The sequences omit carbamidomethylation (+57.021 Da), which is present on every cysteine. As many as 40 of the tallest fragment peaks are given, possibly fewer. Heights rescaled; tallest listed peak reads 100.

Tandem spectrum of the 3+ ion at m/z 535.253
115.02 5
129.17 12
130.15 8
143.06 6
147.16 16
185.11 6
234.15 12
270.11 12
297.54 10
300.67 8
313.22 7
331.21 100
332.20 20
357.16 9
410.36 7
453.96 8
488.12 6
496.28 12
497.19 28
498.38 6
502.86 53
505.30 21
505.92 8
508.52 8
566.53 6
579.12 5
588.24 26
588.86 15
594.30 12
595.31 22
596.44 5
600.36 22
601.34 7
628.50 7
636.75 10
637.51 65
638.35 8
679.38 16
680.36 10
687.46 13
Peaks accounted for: nothing assigned
ID: unidentified
Neutral mass: 1602.737 Da

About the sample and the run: Species: Homo sapiens. Experimental condition: material: fresh frozen brain tissue; clinical group: normal brain. Spectra from Orbitrap Fusion Lumos. Low-resolution MS/MS; allow 0.5 m/z on fragment masses.